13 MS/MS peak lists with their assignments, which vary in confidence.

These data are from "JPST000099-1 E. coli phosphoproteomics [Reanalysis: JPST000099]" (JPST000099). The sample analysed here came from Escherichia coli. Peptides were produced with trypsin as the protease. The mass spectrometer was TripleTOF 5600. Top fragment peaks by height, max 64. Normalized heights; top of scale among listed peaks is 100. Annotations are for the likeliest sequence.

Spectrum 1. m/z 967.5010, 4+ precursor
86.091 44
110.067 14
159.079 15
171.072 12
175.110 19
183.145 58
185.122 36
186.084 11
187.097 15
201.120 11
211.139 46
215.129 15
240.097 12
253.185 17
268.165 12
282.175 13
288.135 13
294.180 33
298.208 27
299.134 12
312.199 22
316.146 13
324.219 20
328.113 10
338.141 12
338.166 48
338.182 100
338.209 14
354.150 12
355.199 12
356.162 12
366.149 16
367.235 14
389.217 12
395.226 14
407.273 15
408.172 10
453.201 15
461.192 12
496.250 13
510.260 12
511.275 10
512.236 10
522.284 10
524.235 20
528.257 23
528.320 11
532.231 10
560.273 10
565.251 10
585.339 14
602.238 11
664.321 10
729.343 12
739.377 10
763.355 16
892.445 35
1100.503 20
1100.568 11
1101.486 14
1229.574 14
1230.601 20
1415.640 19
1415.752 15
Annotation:
| m/z | ion |
|---|---|
| 338.182 | y2 +YR |
| 453.201 | y3 +D |
| 729.343 | y5 +YI |
| 1100.503 | y8 +HAY |
| 1229.574 | y9 +E |
| 1415.640 | y10 +W |
| 298.208 | b3 +LAI |
| 110.067 | H immonium |
Assignment: LAIVSTSNAGTPLTTDATPLLTVDVWEHAYYIDYR [toss-up]

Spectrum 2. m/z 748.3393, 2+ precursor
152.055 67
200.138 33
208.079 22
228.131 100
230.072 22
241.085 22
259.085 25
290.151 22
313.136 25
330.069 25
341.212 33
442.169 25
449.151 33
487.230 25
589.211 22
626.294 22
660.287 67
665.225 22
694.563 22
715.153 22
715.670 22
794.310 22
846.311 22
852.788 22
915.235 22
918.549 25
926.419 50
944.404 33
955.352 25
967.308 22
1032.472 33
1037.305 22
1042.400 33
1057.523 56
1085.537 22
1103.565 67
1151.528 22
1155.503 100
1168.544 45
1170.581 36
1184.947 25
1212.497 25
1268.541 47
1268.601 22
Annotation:
| m/z | ion |
|---|---|
| 290.151 | y2 +DR |
| 660.287 | y6 |
| 1042.400 | y9 +S[Phospho]SQ |
| 1268.541 | y11 +IL |
| 228.131 | b2 +NI |
| 341.212 | b3 +I |
| 944.404 | y9-H3PO4 |
| 1170.581 | y11-H3PO4 |
| 200.138 | a2 |
Assignment: NIILS[Phospho]SQPGTDDR [toss-up]; else NIILSS[Phospho]QPGTDDR [toss-up]

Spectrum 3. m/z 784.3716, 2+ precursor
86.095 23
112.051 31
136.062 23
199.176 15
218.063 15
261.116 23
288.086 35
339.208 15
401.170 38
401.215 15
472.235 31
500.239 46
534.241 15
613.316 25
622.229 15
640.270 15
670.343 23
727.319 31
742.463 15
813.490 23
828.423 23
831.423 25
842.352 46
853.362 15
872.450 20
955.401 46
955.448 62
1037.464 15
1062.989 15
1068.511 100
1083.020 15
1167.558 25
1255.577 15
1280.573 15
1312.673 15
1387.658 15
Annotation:
| m/z | ion |
|---|---|
| 727.319 | y6 |
| 842.352 | y7 +D |
| 955.401 | y8 +I |
| 1068.511 | y9 +L |
| 1167.558 | y10 +V |
| 288.086 | b3 +DGD |
| 401.170 | b4 +L |
| 500.239 | b5 +V |
| 613.316 | b6 +L |
| 86.095 | L/I immonium |
Assignment: DGDLVLIDAGC[Carbamidomethyl]EYK [very likely]
Mass error: +3.2 ppm

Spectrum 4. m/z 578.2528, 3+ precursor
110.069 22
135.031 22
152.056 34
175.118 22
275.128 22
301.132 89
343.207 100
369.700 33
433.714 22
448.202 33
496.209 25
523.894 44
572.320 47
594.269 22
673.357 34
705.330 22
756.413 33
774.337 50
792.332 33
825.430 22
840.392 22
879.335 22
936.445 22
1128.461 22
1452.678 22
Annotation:
| m/z | ion |
|---|---|
| 175.118 | y1 +R |
| 343.207 | y3 +PA |
| 572.320 | y5 +TQ |
| 673.357 | y6 +T |
| 523.894 | y13 3+ |
| 301.132 | b2 +YH |
| 448.202 | b3 +F |
| 792.332 | b6 +EQS |
| 756.413 | y7-H2O |
| 110.069 | H immonium |
Assignment: YHFEQSS[Phospho]TTTQPAR [toss-up]; else YHFEQSST[Phospho]TTQPAR [long shot]; else YHFEQS[Phospho]STTTQPAR [long shot]

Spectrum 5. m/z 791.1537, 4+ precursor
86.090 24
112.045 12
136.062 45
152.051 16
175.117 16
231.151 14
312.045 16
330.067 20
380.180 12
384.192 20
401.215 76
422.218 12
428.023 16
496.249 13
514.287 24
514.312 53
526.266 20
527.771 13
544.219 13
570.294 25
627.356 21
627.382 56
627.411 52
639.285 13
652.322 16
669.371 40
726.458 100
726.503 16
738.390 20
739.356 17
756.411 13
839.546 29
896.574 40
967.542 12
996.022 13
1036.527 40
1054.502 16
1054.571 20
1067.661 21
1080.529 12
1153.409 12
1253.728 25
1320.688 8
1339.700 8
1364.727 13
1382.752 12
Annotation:
| m/z | ion |
|---|---|
| 175.117 | y1 +R |
| 401.215 | y3 +PE |
| 514.312 | y4 +L |
| 627.382 | y5 +L |
| 726.458 | y6 +V |
| 839.546 | y7 +I |
| 896.574 | y8 +G |
| 627.356 | y12 2+ |
| 1382.752 | y13 +E |
| 570.294 | b6 |
| 669.371 | b7 +V |
| 1054.502 | b11 |
| 384.192 | y3-NH3 |
| 1364.727 | y13-H2O |
| 652.322 | b7-NH3 |
| 738.390 | b8-H2O |
| 739.356 | b8-NH3 |
| 1036.527 | b11-H2O |
| 1320.688 | b14-H2O |
| 526.266 | int PNSVQ |
Assignment: GVGQVEVSPNSVQGYDYEADGNGIVLLPER [very likely]
Mass error: +17.2 ppm

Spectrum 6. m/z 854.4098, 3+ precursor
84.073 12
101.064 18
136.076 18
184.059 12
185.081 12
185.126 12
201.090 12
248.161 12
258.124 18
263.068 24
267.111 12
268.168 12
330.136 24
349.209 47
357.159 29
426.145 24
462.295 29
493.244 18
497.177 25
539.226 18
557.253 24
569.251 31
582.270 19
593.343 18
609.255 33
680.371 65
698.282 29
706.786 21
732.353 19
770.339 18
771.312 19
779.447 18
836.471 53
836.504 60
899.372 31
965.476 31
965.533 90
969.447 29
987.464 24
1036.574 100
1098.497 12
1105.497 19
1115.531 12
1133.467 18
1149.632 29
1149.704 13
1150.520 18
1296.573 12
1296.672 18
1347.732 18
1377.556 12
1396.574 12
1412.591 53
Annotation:
| m/z | ion |
|---|---|
| 248.161 | y2 +TK |
| 349.209 | y3 +T |
| 462.295 | y4 +I |
| 593.343 | y5 +M |
| 680.371 | y6 +S |
| 779.447 | y7 +V |
| 836.471 | y8 +G |
| 1149.632 | y11 +IAE |
| 1296.672 | y12 +M[Oxidation] |
| 330.136 | b3 +NSQ |
| 1150.520 | b10 |
| 1412.591 | b12 +DM[Oxidation] |
| 770.339 | b7-H2O |
| 771.312 | b7-NH3 |
| 899.372 | b8-NH3 |
| 969.447 | b9-H2O |
| 1133.467 | b10-NH3 |
| 497.177 | int AYDM[Oxidation] |
| 539.226 | int YDM[Oxidation]I |
| 136.076 | Y immonium |
Assignment: NSQTGNWQAYDM[Oxidation]IAEGVSMITTK [very likely]
Mass error: +19.6 ppm

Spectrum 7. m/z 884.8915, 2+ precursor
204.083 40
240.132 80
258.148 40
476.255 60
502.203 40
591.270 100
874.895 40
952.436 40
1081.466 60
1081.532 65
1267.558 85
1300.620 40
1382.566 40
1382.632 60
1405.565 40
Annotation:
| m/z | ion |
|---|---|
| 476.255 | y4 |
| 591.270 | y5 +D |
| 952.436 | y8 +TM[Oxidation]I |
| 1081.466 | y9 +E |
| 1267.558 | y10 +W |
| 1382.566 | y11 +D |
| 258.148 | b3 +ASV |
| 240.132 | b3-H2O |
Assignment: ASVEDWETM[Oxidation]IDTNNK [near certain]
Mass error: +3.6 ppm

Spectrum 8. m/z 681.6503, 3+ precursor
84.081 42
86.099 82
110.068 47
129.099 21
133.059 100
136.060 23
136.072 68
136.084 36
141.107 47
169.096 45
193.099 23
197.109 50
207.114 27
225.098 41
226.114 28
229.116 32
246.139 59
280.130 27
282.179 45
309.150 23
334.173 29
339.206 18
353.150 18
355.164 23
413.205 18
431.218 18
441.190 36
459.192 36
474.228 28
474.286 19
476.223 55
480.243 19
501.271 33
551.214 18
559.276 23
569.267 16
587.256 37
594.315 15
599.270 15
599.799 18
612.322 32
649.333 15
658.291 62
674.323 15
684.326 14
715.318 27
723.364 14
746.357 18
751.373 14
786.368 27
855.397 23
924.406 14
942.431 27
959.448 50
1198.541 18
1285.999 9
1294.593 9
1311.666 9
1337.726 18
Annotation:
| m/z | ion |
|---|---|
| 133.059 | y1 +N |
| 459.192 | b4 |
| 587.256 | b5 +Q |
| 658.291 | b6 +A |
| 715.318 | b7 +G |
| 786.368 | b8 +A |
| 229.116 | y2-NH3 |
| 684.326 | y13-H2O 2+ |
| 441.190 | b4-H2O |
| 1198.541 | b12-H3PO4 |
| 207.114 | a2 |
| 282.179 | int PAL |
| 334.173 | int LGY |
| 84.081 | K-NH3 immonium |
| 86.099 | L/I immonium |
| 110.068 | H immonium |
Assignment: SFSHQAGAS[Phospho]SKQPALGYLN [toss-up]; else SFSHQAGASS[Phospho]KQPALGYLN [long shot]; else SFSHQAGASSKQPALGY[Phospho]LN [long shot]

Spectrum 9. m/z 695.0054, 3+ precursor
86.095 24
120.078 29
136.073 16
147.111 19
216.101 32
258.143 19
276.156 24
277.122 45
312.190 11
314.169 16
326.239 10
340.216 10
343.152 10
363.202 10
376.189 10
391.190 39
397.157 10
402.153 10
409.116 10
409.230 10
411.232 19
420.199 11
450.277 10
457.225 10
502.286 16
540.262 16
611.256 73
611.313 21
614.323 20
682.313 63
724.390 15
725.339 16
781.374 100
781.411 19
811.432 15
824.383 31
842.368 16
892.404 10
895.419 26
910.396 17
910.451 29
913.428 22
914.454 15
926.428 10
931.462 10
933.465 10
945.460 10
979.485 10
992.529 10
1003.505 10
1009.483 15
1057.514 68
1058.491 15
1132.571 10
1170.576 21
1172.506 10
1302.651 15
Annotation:
| m/z | ion |
|---|---|
| 147.111 | y1 +K |
| 276.156 | y2 +E |
| 391.190 | y3 +D |
| 611.256 | y5 +GY |
| 682.313 | y6 +A |
| 781.374 | y7 +V |
| 1170.576 | y10 +IFE |
| 216.101 | b2 +NT |
| 913.428 | b9 |
| 258.143 | y2-H2O |
| 892.404 | y8-H2O |
| 824.383 | b8-H2O |
| 895.419 | b9-H2O |
| 1009.483 | b10-NH3 |
| 314.169 | int EIA |
| 376.189 | int FEV |
| 86.095 | L/I immonium |
| 120.078 | F immonium |
| 136.073 | Y immonium |
Assignment: NTSPEIAEAIFEVAGYDEK [very likely]
Mass error: +7.2 ppm

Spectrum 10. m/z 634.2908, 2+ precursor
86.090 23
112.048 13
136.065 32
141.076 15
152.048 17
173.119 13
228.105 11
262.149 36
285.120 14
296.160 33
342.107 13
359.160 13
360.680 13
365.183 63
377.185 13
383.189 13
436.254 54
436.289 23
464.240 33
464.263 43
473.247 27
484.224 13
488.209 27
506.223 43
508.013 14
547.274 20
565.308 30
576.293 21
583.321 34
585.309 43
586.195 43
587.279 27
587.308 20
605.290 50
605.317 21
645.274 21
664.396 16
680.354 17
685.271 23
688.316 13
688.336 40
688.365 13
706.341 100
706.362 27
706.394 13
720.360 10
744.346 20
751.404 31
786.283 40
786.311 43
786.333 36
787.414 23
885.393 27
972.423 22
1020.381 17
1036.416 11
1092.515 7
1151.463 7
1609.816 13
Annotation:
| m/z | ion |
|---|---|
| 262.149 | y2 +SR |
| 377.185 | y3 +D |
| 506.223 | y4 +E |
| 605.290 | y5 +V |
| 706.341 | y6 +T |
| 972.423 | y8 +S[Phospho]V |
| 296.160 | b3 +[Gln->pyro-Glu]-QLA |
| 488.209 | y4-H2O |
| 587.279 | y5-H2O |
| 688.316 | y6-H2O |
| 787.414 | y7-H2O |
| 473.247 | y9-H3PO4 2+ |
| 365.183 | b4-H3PO4 |
| 565.308 | b6-H3PO4 |
| 645.274 | b6-H2O |
| 744.346 | b7-H2O |
Assignment: [Gln->pyro-Glu]-QLAS[Phospho]VTVEDSR [likely]; else [Gln->pyro-Glu]-QLASVT[Phospho]VEDSR [long shot]

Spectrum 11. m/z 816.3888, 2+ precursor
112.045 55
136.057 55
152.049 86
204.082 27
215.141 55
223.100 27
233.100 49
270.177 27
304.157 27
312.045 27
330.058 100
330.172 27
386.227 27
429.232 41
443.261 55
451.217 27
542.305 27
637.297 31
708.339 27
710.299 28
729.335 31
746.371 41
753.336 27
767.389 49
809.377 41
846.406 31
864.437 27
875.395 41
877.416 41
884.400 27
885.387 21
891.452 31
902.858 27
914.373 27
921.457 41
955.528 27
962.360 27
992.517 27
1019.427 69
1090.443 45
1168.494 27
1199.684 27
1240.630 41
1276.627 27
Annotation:
| m/z | ion |
|---|---|
| 304.157 | y2 +ER |
| 451.217 | y3 +F |
| 637.297 | y4 +W |
| 708.339 | y5 +A |
| 962.360 | y7 +S[Phospho]S |
| 1090.443 | y9 +AG |
| 710.299 | y12 2+ +TDI |
| 429.232 | b4 |
| 542.305 | b5 +I |
| 767.389 | precursor-H3PO4 2+ |
Assignment: VITDIAGS[Phospho]SAWFER [likely]; else VITDIAGSS[Phospho]AWFER [long shot]

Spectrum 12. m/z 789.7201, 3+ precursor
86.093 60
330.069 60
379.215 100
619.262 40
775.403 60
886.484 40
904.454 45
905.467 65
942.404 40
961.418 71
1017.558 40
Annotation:
| m/z | ion |
|---|---|
| 379.215 | y3 +GFR |
| 775.403 | y7 |
| 904.454 | y8 +E |
Assignment: QDQTDIEMFELLEPIADGFR [toss-up]

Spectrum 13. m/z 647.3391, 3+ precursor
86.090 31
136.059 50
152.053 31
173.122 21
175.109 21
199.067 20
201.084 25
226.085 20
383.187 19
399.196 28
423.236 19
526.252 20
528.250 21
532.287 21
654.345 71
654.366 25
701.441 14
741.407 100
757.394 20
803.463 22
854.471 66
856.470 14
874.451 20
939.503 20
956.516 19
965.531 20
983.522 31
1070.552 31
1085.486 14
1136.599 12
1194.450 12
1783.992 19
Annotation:
| m/z | ion |
|---|---|
| 654.345 | y6 |
| 854.471 | y8 +LS |
| 983.522 | y9 +E |
| 1070.552 | y10 +S |
| 201.084 | b2 +EA |
| 757.394 | b7 |
| 939.503 | b9-H2O |
Assignment: EAILNESISELSGYSSLK [very likely]
Mass error: +8.7 ppm